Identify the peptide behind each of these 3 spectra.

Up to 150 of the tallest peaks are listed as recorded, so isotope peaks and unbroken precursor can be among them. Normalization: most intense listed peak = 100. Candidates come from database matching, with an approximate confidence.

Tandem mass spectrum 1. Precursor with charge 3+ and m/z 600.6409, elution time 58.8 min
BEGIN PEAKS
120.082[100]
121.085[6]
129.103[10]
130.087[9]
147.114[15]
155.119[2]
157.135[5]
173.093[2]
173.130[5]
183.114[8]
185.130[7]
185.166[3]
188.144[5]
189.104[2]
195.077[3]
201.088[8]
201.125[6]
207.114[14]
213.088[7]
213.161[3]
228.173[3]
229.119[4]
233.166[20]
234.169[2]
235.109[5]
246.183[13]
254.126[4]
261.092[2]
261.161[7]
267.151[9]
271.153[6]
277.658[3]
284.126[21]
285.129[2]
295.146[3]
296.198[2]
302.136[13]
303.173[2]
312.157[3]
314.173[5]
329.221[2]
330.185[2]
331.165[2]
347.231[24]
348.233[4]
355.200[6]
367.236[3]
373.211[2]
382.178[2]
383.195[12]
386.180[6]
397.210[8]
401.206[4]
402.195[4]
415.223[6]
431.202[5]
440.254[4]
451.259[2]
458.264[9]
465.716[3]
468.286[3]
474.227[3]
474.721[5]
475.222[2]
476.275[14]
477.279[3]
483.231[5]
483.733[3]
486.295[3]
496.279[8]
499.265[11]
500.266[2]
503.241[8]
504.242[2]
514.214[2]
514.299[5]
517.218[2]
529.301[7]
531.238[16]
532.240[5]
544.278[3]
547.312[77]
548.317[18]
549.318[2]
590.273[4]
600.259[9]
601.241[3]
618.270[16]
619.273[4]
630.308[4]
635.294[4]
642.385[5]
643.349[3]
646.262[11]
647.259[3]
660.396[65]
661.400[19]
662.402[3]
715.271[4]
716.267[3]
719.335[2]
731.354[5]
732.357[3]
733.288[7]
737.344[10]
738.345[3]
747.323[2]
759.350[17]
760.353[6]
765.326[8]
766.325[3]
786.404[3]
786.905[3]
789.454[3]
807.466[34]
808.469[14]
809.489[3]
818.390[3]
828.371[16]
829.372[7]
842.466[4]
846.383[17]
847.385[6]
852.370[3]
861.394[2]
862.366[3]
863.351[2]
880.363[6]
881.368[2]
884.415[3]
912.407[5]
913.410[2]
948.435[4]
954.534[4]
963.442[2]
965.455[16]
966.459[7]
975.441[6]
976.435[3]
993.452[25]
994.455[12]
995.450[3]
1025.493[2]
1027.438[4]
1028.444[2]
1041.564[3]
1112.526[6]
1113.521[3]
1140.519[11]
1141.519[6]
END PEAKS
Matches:
1. LDNRMESFFLAETVK (confidence 99%)
Fragment annotation: y1 at 147.114, y2 at 246.183, y3 at 347.231, y4 at 476.275, y5 at 547.312, y6 at 660.396, y7 at 807.466, y8 at 954.534, y9 at 1041.564, y13^2 at 786.404, b2 at 229.119, b4 at 499.265, b5 at 630.308, b6 at 759.350, b7 at 846.383, b8 at 993.452, b9 at 1140.519, y1-18 at 129.103, y1-17 at 130.087, y2-18 at 228.173, y3-18 at 329.221, y4-18 at 458.264, y5-18 at 529.301, y6-18 at 642.385, y7-18 at 789.454, b7-18 at 828.371, b8-18 at 975.441, a2 at 201.125, a6 at 731.354, a7 at 818.390, a8 at 965.455, a9 at 1112.526, internal LA-28 at 157.135, internal AE-28 at 173.093, internal LA at 185.130, internal AE at 201.088, internal SF-28 at 207.114, internal FL-28 at 233.166, internal SF at 235.109, internal ME at 261.092, internal FL at 261.161, internal FF-28 at 267.151, internal NR at 271.153, internal AET-18 at 284.126, internal FF at 295.146, internal AET at 302.136, internal LAE at 314.173, internal SFF at 382.178, internal DNR at 386.180, internal AETV at 401.206, internal NRM at 402.195, internal LAET at 415.223, internal DNRM at 517.218, internal NRME at 531.238, Imm-F at 120.082, Imm-F+i at 121.085, internal FL-28+i at 234.169, internal AET-18+i at 285.129, y3+i at 348.233, y4+i at 477.279, b4+i at 500.266, internal NRME+i at 532.240, y5+i at 548.317, y5+2i at 549.318, y6+i at 661.400, y6+2i at 662.402, a6+i at 732.357, b6+i at 760.353, y13^2+i at 786.905, y7+i at 808.469, b7-18+i at 829.372, b7+i at 847.385, a8+i at 966.459, b8+i at 994.455, b8+2i at 995.450, a9+i at 1113.521, b9+i at 1141.519

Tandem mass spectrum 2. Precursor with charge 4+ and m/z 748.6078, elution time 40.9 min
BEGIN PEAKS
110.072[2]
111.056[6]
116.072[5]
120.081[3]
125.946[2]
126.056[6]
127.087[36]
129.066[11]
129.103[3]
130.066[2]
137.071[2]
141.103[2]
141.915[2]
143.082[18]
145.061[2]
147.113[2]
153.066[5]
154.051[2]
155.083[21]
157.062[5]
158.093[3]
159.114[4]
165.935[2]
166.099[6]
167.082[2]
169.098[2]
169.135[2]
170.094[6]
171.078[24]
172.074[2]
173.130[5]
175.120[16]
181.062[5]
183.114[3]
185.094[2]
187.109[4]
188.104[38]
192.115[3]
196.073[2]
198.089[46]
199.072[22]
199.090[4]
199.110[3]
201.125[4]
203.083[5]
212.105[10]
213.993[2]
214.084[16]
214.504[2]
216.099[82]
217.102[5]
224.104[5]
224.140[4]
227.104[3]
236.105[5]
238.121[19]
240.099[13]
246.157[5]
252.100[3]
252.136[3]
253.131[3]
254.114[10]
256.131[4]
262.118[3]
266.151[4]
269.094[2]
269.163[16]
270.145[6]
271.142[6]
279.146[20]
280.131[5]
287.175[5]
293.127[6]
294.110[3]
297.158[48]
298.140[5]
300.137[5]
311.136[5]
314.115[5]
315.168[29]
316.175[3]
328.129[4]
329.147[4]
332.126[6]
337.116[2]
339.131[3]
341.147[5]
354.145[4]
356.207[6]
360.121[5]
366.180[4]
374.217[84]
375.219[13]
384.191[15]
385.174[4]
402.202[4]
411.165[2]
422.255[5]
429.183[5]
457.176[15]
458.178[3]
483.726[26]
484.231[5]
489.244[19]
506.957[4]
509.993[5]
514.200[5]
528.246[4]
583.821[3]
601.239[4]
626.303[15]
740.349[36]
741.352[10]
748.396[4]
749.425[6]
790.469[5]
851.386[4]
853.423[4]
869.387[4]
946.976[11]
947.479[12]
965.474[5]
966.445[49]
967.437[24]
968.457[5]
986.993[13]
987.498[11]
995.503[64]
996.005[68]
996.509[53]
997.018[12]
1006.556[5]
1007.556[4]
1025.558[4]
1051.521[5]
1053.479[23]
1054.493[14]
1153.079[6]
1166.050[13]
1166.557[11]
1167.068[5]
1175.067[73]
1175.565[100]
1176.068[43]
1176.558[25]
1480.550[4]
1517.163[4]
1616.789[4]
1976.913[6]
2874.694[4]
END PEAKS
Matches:
1. (carb)-N(deam)TVSSGPWEPPARPGTLFSPENHDQAR (confidence 90%)
Fragment annotation: y1 at 175.120, y2 at 246.157, y3 at 374.217, y4 at 489.244, y5 at 626.303, y6 at 740.349, y7 at 869.387, y8 at 966.445, y8^2 at 483.726, y9 at 1053.479, y17^2 at 946.976, y18^2 at 995.503, y1-17 at 158.093, y3-18 at 356.207, y7-18 at 851.386, y18-17^2 at 986.993, y19-17^2 at 1051.521, b3-18 at 341.147, internal PGT-18 at 238.121, internal PGT at 256.131, internal PPA at 266.151, internal SSGP at 329.147, internal PPAR at 422.255, Imm-H at 110.072, Imm-F at 120.081, y3+i at 375.219, y8^2+i at 484.231, y6+i at 741.352, y17^2+i at 947.479, y18-17^2+i at 987.498, y18^2+i at 996.005, y18^2+2i at 996.509, y18^2+3i at 997.018

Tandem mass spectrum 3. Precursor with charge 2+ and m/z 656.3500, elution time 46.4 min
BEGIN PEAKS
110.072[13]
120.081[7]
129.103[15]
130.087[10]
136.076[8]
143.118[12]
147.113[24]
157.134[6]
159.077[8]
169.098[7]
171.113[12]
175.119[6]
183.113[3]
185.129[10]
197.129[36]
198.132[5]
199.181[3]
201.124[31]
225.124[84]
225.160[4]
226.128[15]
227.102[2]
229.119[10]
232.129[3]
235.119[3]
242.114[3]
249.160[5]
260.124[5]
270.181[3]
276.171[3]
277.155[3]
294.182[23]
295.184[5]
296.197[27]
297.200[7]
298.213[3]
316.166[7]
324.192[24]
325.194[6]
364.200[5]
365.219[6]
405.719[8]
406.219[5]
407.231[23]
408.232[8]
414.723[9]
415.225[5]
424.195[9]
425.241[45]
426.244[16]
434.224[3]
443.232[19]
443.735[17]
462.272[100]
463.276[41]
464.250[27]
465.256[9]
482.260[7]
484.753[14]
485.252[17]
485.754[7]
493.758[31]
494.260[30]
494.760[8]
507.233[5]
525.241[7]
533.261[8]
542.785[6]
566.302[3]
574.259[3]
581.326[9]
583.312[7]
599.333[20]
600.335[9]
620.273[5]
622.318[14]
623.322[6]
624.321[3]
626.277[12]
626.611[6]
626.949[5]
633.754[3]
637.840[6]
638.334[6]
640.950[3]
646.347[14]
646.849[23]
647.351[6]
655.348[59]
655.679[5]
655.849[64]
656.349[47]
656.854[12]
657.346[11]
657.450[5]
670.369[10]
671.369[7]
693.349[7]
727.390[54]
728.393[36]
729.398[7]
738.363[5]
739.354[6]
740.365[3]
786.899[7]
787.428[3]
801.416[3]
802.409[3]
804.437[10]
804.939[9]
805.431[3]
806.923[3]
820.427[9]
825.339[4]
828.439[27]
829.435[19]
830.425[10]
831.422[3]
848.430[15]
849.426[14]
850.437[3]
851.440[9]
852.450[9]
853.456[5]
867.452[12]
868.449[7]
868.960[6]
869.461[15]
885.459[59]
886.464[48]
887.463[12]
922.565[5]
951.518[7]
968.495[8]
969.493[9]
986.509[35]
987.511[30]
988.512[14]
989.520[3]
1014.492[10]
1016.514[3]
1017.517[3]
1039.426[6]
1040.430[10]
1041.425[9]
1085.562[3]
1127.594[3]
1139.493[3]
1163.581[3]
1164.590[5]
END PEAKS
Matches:
1. (ac)-IAVTGTGAHPAFK (confidence 90%)
Fragment annotation: y1 at 147.113, y2 at 294.182, y3 at 365.219, y4 at 462.272, y5 at 599.333, y6 at 670.369, y7 at 727.390, y7^2 at 364.200, y8 at 828.439, y8^2 at 414.723, y9 at 885.459, y9^2 at 443.232, y10 at 986.509, y10^2 at 493.758, y1-18 at 129.103, y1-17 at 130.087, y2-18 at 276.171, y2-17 at 277.155, y8-18^2 at 405.719, y9-18 at 867.452, y9-18^2 at 434.224, y10-18 at 968.495, y10-18^2 at 484.753, a3 at 298.213, internal AV-28 at 143.118, internal TG at 159.077, internal PA at 169.098, internal AV at 171.113, internal VT-18 at 183.113, internal VT at 201.124, internal HP at 235.119, internal TGT-18 at 242.114, internal TGT at 260.124, internal PAF at 316.166, Imm-H at 110.072, Imm-F at 120.081, y2+i at 295.184, y8-18^2+i at 406.219, y8^2+i at 415.225, y9^2+i at 443.735, y4+i at 463.276, y10^2+i at 494.260, y10^2+2i at 494.760, y5+i at 600.335, y6+i at 671.369, y7+i at 728.393, y7+2i at 729.398, y8+i at 829.435, y9-18+i at 868.449, y9+i at 886.464, y9+2i at 887.463, y10-18+i at 969.493, y10+i at 987.511, y10+2i at 988.512, y10+3i at 989.520

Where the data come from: Sample origin: Homo sapiens. enzyme=trypsin. Precursor fragmentation: HCD.